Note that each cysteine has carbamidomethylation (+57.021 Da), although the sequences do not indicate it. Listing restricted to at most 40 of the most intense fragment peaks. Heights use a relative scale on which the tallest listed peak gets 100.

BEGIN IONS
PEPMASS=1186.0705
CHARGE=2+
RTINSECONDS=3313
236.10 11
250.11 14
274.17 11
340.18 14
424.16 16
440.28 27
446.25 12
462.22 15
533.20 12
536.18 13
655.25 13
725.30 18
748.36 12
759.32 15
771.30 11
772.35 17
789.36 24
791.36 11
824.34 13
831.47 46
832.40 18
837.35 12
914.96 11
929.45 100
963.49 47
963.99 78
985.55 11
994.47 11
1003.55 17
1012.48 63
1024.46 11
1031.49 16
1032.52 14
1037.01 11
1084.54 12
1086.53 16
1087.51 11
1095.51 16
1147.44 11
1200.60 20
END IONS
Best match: ISFPPSCPDAVVATPPGAS[Phospho]PPVK
Posterior probability: 0.90
Calculated monoisotopic mass: 2370.1331 Da
Share of listed intensity explained: 52%
Bonds covered: 5 of 22
Species: Homo sapiens
Fragment assignments: y4 (440.28) | y9 (929.45) | y12 +VAT (1200.60) | y20^2 (1012.48) | b7 (789.36) | y9-H3PO4 (831.47) | y11-H3PO4 (1003.55) | y19-H3PO4^2 (914.96) | y20-H3PO4^2 (963.49) | y20-H3PO4^2 iso1 (963.99)

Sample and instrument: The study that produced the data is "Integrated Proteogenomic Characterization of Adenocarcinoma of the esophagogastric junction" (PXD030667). The analysed material came from Homo sapiens. Digestion was done with trypsin. Measurements were performed with autoflex as the instrument.